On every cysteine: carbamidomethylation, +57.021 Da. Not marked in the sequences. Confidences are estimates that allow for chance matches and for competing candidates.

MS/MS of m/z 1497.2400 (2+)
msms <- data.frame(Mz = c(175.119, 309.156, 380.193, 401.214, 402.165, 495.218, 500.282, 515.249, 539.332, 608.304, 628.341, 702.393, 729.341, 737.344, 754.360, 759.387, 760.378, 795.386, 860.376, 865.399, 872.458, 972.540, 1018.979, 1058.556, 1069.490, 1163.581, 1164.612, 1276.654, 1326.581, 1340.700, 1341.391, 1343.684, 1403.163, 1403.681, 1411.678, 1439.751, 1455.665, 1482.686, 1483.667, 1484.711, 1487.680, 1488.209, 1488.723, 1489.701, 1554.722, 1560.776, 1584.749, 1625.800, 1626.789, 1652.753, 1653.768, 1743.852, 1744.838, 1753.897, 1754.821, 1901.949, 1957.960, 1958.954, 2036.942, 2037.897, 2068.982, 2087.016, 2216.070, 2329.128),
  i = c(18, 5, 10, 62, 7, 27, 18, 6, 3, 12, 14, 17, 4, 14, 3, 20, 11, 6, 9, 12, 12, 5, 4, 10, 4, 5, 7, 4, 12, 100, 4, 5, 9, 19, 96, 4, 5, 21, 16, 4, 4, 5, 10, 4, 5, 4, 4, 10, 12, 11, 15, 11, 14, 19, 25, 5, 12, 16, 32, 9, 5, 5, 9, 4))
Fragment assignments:
175.12 y1+
401.21 y3+
500.28 y4+
628.34 y5+
759.39 y6+
872.46 y7+
1058.56 y9+
1340.70 y12+
1439.75 y13+
1625.80 y15+
1901.95 y17+
1958.95 y18+
2087.02 y19+
2216.07 y20+
2329.13 y21+
1554.72 b15+
1653.77 b16+
2068.98 y19-H2O+
1403.16 y26-H2O++
1403.68 y26-NH3++
1488.21 precursor-H2O++
1488.72 precursor-NH3++
309.16 internal PPN
380.19 internal APPN
495.22 internal PPNAD
608.30 internal PPNADL
Peptide matches:
1. VAPPNADLEQGFQ[Deamidated]EGVPNASVIMQVPER: 0.65
2. VAPPNADLEQ[Deamidated]GFQEGVPNASVIMQVPER: 0.30
The peaks do not settle the modification site.
Protein match: Mitochondrial fission factor (MFF, Q9GZY8); Organism: Homo sapiens; Observed mass: 2992.465 Da

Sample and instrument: Species: Homo sapiens. Recorded for this sample: material: formalin-fixed paraffin-embedded tumor tissue; clinical group: diffuse large B-cell lymphoma; mixed: patient tumor and super-SILAC cell line standard; extract: tryptic peptides, strong anion exchange fractionation. The protein sample was treated with trypsin for digestion. Fragmented using HCD.